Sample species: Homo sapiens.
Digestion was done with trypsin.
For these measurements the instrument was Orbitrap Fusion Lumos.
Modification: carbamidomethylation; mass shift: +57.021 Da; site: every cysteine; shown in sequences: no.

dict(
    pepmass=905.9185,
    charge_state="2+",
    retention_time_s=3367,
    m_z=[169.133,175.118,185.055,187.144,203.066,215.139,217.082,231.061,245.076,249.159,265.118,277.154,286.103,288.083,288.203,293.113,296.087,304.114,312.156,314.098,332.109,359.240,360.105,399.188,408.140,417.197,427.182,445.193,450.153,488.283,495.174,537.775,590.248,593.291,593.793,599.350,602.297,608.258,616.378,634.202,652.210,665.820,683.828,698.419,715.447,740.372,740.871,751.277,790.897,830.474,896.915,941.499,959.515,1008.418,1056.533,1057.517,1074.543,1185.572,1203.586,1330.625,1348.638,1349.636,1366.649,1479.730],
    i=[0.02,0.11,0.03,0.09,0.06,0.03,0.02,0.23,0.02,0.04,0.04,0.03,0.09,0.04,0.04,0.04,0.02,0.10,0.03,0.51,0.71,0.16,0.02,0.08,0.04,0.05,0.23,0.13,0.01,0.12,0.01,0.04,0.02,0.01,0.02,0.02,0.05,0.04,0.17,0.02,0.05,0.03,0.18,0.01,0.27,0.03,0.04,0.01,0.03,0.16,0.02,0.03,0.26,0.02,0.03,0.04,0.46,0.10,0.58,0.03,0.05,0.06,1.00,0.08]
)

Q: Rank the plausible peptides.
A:
#1 DDTIYEDEDVKEAIR - 99%

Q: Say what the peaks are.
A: y1 at 175.118, int TI-CO at 187.144, a2 at 203.066, int TI at 215.139, int DT at 217.082, b2 at 231.061, int ED at 245.076, int IY-CO at 249.159, int YE-CO at 265.118, int IY at 277.154, y2 at 288.203, int YE at 293.113, a3 at 304.114, b3-H2O at 314.098, b3 at 332.109, y3 at 359.240, int DED at 360.105, int YED at 408.140, a4 at 417.197, b4-H2O at 427.182, b4 at 445.193, y4 at 488.283, y9^2 at 537.775, b5-H2O at 590.248, y10-H2O^2 at 593.291, y10-H2O^2 13C at 593.793, y5-NH3 at 599.350, y10^2 at 602.297, b5 at 608.258, y5 at 616.378, y11^2 at 683.828, y6-NH3 at 698.419, y6 at 715.447, y12^2 at 740.372, y12^2 13C at 740.871, y13^2 at 790.897, y7 at 830.474, precursor-H2O^2 at 896.915, y8-H2O at 941.499, y8 at 959.515, y9-H2O at 1056.533, y9-NH3 at 1057.517, y9 at 1074.543, y10-H2O at 1185.572, y10 at 1203.586, y11-H2O at 1348.638, y11-H2O 13C at 1349.636, y11 at 1366.649, y12 at 1479.730

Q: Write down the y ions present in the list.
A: y1, y2, y3, y4, y5, y6, y7, y8, y9, y10, y11, y12 and y13.

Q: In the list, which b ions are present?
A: b2, b3, b4 and b5.

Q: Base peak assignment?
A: m/z 1366.649 is due to y11, that is, the last 11 residues (YEDEDVKEAIR), charge 1+.

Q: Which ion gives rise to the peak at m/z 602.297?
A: m/z 602.297 is identified as y10^2, representing the last 10 residues (EDEDVKEAIR), charge 2+.